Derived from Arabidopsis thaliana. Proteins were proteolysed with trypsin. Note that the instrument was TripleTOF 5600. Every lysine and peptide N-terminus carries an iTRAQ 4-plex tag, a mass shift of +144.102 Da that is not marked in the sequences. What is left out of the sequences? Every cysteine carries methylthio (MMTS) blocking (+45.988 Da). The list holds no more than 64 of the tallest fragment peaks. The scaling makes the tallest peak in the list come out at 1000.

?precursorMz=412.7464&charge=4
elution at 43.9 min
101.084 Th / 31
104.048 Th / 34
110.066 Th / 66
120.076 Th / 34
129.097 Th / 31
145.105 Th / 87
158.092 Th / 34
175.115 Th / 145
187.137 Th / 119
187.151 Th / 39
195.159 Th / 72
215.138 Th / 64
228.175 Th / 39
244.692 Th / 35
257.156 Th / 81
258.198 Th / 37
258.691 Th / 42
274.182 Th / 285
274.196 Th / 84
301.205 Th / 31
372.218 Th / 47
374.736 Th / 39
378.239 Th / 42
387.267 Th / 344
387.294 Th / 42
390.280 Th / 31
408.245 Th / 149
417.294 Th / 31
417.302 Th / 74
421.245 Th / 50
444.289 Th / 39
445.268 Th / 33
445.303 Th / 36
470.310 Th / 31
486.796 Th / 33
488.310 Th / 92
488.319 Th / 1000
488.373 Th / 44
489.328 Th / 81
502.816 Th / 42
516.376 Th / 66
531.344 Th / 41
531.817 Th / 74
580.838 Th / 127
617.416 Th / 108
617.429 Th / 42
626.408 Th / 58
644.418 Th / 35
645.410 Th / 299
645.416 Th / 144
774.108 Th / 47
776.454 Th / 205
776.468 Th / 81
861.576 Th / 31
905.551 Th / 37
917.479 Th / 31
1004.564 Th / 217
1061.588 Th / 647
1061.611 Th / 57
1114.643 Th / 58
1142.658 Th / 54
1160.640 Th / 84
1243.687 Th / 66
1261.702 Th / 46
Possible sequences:
- KVEMLDGVTIVR 0.99
Modified residues: only the fixed ones
Chemical formula: C67[13C]6H130N18[15N]2O20S
Backbone bonds with an ion: 10 of 11
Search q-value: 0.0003
Fragment annotation:
488.319 → y4
1061.588 → b7
387.267 → y3
274.182 → y2
1004.564 → b6
776.454 → b4
408.245 → precursor-H2O⁴⁺
645.416 → b3
580.838 → b8²⁺
617.416 → a3
1160.640 → b8
257.156 → y2-NH3
417.302 → b1
516.376 → b2
1243.687 → b9-H2O
215.138 → TI internal
626.408 → y6-H2O
1142.658 → b8-H2O
1261.702 → b9
488.373 → a2
258.691 → b2²⁺
644.418 → y6
158.092 → y1-NH3
445.268 → b5²⁺
470.310 → y4-H2O